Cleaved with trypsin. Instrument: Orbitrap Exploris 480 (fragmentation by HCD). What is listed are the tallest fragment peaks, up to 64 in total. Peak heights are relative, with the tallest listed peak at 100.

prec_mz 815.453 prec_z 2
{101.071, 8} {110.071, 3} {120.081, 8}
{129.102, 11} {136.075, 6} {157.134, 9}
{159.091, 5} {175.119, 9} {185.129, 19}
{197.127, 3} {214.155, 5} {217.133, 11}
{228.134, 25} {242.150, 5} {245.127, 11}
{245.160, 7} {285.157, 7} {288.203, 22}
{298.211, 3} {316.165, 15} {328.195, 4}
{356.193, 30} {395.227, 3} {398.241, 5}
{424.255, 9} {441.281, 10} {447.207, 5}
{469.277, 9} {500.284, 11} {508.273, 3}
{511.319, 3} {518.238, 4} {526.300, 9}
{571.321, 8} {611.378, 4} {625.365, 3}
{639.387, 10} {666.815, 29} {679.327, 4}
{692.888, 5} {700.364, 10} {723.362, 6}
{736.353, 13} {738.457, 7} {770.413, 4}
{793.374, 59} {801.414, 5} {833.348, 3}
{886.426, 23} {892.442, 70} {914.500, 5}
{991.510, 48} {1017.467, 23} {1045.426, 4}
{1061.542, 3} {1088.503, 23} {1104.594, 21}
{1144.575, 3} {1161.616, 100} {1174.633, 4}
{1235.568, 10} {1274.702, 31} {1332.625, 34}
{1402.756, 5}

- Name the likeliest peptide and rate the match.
  1) AGVQIGLVVGGGNFWR	strong, 90%

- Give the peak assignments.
  175.119 y1 +R; 679.327 y5; 736.353 y6 +G; 793.374 y7 +G; 892.442 y8 +V; 991.510 y9 +V; 1104.594 y10 +L; 1161.616 y11 +G; 1274.702 y12 +I; 1402.756 y13 +Q; 228.134 b3 +AGV; 356.193 b4 +Q; 469.277 b5 +I; 526.300 b6 +G; 639.387 b7 +L; 738.457 b8 +V; 101.071 a2; 328.195 a4; 441.281 a5; 214.155 QI-CO internal; 242.150 QI internal; 285.157 GVQ internal; 398.241 GVQI internal; 120.081 immonium F; 159.091 immonium W
Looks chimeric with: ALLPFAMADEAPDIR/2 at m/z 815.42, with 185.129 b2; 288.203 y2; 298.211 b3; 500.284 y4; 571.321 y5; 700.364 y6; 886.426 y8; 1017.467 y9; 1088.503 y10; 1235.568 y11; 1332.625 y12